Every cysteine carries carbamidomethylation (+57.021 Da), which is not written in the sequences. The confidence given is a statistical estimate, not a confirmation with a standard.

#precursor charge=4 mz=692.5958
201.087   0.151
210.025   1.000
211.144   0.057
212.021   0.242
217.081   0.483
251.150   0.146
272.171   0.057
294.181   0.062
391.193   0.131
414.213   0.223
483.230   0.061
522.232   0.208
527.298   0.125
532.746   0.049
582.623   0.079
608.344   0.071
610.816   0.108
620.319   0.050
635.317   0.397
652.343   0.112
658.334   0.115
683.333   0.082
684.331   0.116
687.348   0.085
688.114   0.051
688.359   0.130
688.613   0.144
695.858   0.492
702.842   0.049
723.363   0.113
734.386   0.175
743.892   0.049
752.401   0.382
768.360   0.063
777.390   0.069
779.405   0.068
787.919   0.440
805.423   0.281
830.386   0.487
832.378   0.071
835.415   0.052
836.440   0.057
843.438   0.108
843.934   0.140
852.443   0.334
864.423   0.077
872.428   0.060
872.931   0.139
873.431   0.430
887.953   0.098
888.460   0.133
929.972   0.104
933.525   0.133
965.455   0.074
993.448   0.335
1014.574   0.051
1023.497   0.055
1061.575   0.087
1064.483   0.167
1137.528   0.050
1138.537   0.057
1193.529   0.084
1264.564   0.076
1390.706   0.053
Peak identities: {"y12++": 695.86, "b7": 830.39, "internal-SE": 217.08, "y14++": 787.92, "y5": 635.32, "y13++": 752.40, "b8": 993.45, "y15++": 852.44, "y7": 805.42, "b3": 414.21, "y4": 522.23, "y6": 734.39, "b9": 1064.48, "internal-AE": 201.09, "b2": 251.15, "y15-NH3++": 843.93, "y16++ 13C": 888.46, "y8": 933.53, "y3": 391.19, "b4": 527.30, "b5": 658.33, "y11++": 652.34, "y15-H2O++": 843.44, "y16++": 887.95, "y9": 1061.58, "y12-NH3++": 687.35, "b10": 1193.53, "b11": 1264.56, "a8": 965.46, "y14-NH3++": 779.41, "y12": 1390.71, "y13-NH3++": 743.89, "b9++": 532.75}
Plausible peptides: {"LHYIMGDYAEALSNQQKAVLMSER": "99%"}
Calculated monoisotopic mass: 2766.3469 Da
Precursor mass error: +2.6 ppm
Intensity explained: 63%
Cleavages seen: 18 of 23
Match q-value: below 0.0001
Residues the ladder does not order: L1-H2, G6-D7, N14-Q15, S22-R24

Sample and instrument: Organisms in this study: Homo sapiens and Mus musculus. The proteins underwent trypsin digestion. Spectrometer: Q Exactive.